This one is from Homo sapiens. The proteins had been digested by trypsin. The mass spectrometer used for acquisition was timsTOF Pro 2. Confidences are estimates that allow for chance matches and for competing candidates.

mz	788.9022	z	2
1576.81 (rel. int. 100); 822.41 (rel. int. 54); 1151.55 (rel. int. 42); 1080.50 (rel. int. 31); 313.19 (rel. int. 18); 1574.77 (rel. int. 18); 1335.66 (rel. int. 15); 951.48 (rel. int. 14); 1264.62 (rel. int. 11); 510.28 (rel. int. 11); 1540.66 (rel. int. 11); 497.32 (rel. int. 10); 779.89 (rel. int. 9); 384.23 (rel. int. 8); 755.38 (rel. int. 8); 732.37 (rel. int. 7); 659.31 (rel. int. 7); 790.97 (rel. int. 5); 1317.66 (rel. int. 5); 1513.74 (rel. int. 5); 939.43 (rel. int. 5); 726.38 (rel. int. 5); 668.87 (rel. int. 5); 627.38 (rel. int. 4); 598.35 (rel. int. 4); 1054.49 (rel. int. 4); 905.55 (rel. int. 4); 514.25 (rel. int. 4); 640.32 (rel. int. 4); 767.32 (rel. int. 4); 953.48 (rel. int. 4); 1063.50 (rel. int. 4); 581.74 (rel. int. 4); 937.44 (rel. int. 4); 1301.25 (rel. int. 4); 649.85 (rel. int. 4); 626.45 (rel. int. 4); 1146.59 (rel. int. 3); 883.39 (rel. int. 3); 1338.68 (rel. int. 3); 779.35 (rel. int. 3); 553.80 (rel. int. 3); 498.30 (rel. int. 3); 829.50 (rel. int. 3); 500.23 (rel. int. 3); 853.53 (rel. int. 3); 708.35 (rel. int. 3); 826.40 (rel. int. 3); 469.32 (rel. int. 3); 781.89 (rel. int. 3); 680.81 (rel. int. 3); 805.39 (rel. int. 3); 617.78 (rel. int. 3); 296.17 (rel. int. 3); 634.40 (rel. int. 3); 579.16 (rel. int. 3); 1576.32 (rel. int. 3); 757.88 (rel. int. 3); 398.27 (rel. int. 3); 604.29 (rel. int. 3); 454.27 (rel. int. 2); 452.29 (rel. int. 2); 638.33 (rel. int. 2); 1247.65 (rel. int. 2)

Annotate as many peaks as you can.
510.28 (y4), 638.33 (y5 +Q), 822.41 (y7 +PS), 951.48 (y8 +E), 1080.50 (y9 +E), 1151.55 (y10 +A), 1264.62 (y11 +L), 1335.66 (y12 +A), 732.37 (y13++ +Q), 313.19 (b3 +LQA), 755.38 (b7), 708.35 (y6-NH3), 805.39 (y7-NH3), 1317.66 (y12-H2O), 296.17 (b3-NH3), 1146.59 (b11-H2O), 779.89 (precursor-H2O++), 1576.81 (precursor)

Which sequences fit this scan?
LQALAEEPSQPHTR
Confidence: 99%

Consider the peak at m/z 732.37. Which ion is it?
The m/z 732.37 peak is y13++, meaning the last 13 residues (QALAEEPSQPHTR), charge 2+.

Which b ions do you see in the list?
b3 and b7.

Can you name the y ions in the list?
y4, y5, y7, y8, y9, y10, y11, y12 and y13.